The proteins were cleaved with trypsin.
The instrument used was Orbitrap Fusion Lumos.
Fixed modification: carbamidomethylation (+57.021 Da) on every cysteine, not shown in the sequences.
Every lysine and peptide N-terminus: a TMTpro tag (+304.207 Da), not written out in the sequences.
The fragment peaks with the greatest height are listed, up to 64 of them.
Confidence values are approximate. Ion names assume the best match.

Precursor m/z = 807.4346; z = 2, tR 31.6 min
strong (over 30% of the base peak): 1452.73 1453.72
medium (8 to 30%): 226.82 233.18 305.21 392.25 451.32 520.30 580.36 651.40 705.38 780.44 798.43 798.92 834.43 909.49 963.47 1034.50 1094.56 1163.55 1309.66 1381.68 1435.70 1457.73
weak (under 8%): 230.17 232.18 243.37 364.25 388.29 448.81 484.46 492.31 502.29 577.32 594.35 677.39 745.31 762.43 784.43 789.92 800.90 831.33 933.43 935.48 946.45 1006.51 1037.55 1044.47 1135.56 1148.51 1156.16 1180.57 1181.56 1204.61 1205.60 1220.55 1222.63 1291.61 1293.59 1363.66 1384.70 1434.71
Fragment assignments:
y1 +K 451.32
y2 +E 580.36
y3 +A 651.40
y4 +E 780.44
y5 +E 909.49
y6 +Q 1037.55
y7 +G 1094.56
y8 +Q 1222.63
b1 +S 392.25
b2 +Q 520.30
b3 +G 577.32
b4 +Q 705.38
b5 +E 834.43
b6 +E 963.47
b7 +A 1034.50
b8 +E 1163.55
y4-H2O 762.43
y8-H2O 1204.61
y8-NH3 1205.60
b2-H2O 502.29
b6-NH3 946.45
a1 364.25
a2 492.31
a4 677.39
a6 935.48
a7 1006.51
a8 1135.56
p-H2O(2+) 798.43
p-NH3(2+) 798.92
cleaved tag 305.21
Sequence: SQGQEEAEK
How sure: confident
PTMs: only the fixed ones
Calculated mass: 1612.8554 Da
Precursor mass error: -0.4 ppm
Explained intensity: 46%
Bonds covered: 8 of 8
Neutral mass: 1612.855 Da
Stretches of unproven order: none